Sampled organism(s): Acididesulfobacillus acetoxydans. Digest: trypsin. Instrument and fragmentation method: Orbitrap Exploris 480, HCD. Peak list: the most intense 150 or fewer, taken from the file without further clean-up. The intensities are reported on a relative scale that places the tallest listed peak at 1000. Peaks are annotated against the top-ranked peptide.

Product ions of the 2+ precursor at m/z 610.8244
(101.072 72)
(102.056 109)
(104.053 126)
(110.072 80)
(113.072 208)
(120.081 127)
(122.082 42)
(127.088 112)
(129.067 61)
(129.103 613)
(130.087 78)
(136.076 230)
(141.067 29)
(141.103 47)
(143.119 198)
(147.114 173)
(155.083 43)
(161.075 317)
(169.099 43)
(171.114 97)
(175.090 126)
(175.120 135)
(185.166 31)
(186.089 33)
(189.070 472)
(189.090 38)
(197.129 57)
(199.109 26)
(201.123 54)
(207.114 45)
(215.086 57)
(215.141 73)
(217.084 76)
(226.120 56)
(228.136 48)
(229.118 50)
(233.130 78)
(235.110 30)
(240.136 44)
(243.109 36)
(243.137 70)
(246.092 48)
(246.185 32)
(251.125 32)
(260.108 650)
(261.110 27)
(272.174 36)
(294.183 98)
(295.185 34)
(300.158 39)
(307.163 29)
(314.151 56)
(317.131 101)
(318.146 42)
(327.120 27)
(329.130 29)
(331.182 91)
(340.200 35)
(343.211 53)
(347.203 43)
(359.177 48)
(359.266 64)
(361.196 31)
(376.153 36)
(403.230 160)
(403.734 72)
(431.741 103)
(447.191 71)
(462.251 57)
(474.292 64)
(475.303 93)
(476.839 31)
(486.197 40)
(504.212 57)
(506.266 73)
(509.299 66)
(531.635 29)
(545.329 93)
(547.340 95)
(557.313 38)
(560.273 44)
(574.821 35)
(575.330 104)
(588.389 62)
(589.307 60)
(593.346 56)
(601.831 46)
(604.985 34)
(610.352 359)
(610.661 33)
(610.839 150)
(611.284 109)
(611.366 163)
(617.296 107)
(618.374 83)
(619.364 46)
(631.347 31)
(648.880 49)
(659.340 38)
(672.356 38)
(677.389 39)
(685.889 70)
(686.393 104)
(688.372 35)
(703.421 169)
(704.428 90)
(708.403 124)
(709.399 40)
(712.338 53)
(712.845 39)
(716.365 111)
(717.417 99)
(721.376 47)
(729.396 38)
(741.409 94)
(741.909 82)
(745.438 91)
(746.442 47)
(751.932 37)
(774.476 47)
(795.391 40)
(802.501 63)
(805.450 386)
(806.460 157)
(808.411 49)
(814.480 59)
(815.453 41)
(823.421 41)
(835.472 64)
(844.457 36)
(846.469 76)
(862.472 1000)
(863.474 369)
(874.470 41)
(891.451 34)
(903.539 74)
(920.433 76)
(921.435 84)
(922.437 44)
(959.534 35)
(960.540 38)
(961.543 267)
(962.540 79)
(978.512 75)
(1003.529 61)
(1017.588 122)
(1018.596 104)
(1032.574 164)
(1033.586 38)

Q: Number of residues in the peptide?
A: 12 residues long.

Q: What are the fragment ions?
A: 147.114 is y1 +K | 246.185 is y2 +V | 359.266 is y3 +L | 474.292 is y4 +D | 545.329 is y5 +A | 708.403 is y6 +Y | 805.450 is y7 +P | 403.230 is y7^2 | 862.472 is y8 +G | 431.741 is y8^2 | 961.543 is y9 +V | 1032.574 is y10 +A | 189.070 is b2 +GM | 260.108 is b3 +A | 359.177 is b4 +V | 129.103 is y1-H2O | 130.087 is y1-NH3 | 844.457 is y8-H2O | 161.075 is a2 | 331.182 is a4 | 127.088 is internal GP-CO | 143.119 is internal AV-CO | 155.083 is internal GP | 171.114 is internal AV | 201.123 is internal DL-CO | 207.114 is internal YA-CO | 228.136 is internal AVG | 229.118 is internal DL | 235.110 is internal YA | 300.158 is internal ADL | 318.146 is internal GPY | 447.191 is internal PYAD | 560.273 is internal PYADL | 659.340 is internal PYADLV | 104.053 is M immonium | 136.076 is Y immonium | 261.110 is b3+i | 403.734 is y7^2+i | 709.399 is y6+i | 806.460 is y7+i | 863.474 is y8+i | 962.540 is y9+i | 1033.586 is y10+i

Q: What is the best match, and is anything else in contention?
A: GMAVGPYADLVK
Conf.: 99%

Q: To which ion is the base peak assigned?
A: That peak, m/z 862.472, is y8: the last 8 residues (GPYADLVK), charge 1+.

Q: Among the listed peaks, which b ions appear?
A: b2, b3 and b4.

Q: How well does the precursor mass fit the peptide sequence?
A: From the calculated m/z, 610.8208, an error of +5.9 ppm follows.